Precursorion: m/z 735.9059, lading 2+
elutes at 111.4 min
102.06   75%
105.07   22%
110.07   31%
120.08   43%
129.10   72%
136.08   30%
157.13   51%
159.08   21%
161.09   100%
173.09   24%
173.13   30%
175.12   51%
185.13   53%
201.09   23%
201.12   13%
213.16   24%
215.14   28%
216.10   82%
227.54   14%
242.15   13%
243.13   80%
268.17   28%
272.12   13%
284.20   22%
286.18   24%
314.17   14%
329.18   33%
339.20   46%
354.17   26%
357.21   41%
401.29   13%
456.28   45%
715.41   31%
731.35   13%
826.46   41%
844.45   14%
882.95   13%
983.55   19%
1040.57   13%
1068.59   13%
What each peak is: 161.09 (y2), 185.13 (b2), 286.18 (b3), 357.21 (b4), 456.28 (b5), 826.46 (b8), 1068.59 (b10), 272.12 (y3-H2O), 268.17 (b3-H2O), 339.20 (b4-H2O), 157.13 (a2), 284.20 (internal-AVL), 314.17 (internal-LEA), 102.06 (immonium E)
Rank 1: ALTAVLQELELEAA (very high)
Theoretical neutral mass: 1469.7977 Da; Error: -0.3 ppm; Cleavages seen: 7 of 13; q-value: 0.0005; Protein match: RNA polymerase sigma-70 factor, group 3 (MXAN_0233, Q1DFQ8); Protein positions: 169-182; Residues the ladder does not order: A1-L2, L6-E8, L9-E10, L11-E12

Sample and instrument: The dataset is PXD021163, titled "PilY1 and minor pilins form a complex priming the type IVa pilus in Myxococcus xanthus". In terms of species, the sample is from Myxococcus xanthus DK 1622. The enzyme used for digestion was trypsin. Instrument used: Q Exactive.